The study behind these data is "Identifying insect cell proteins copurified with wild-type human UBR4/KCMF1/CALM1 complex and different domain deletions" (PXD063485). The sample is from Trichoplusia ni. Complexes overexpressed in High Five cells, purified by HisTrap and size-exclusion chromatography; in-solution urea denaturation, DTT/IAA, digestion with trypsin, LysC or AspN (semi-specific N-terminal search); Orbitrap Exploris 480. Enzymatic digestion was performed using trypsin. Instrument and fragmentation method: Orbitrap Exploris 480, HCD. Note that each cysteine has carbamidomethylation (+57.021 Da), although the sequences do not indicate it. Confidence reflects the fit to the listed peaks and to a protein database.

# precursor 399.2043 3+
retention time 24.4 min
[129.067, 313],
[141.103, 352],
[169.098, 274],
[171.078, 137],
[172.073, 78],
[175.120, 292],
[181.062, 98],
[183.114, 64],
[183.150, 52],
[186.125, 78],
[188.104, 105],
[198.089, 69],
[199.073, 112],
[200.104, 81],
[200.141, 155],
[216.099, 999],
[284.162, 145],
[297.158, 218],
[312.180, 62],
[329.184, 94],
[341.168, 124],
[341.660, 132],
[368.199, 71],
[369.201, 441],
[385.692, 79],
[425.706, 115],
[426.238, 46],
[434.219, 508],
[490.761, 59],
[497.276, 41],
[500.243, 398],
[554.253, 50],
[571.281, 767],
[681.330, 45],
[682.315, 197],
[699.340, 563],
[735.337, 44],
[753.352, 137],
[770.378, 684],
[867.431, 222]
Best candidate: TNLPAQAMGHR, 0.99
Monoisotopic mass: 1194.5928 Da; Mass error: -1.4 ppm; Matched intensity: 83%; Bonds covered: 9 of 10; Protein: Large ribosomal subunit protein eL33 (LOC113493012, A0A7E5VE68); Protein positions: 139-149; Protein's organism: Trichoplusia ni; Neutral mass: 1194.591 Da
Peak annotations: 216.10 (b2) | 571.28 (y5) | 770.38 (y7) | 699.34 (y6) | 434.22 (y8²⁺) | 369.20 (y3) | 500.24 (y4) | 141.10 (internal-PA-CO) | 175.12 (y1) | 169.10 (internal-PA) | 867.43 (y8) | 297.16 (internal-PAQ) | 682.32 (y6-NH3) | 753.35 (y7-NH3) | 341.66 (y6-NH3²⁺) | 425.71 (y8-NH3²⁺) | 199.07 (b2-NH3) | 188.10 (a2) | 329.18 (b3) | 200.10 (internal-AQ) | 385.69 (y7²⁺) | 198.09 (b2-H2O) | 312.18 (y2) | 490.76 (y9²⁺) | 554.25 (y5-NH3) | 426.24 (b4) | 497.28 (b5)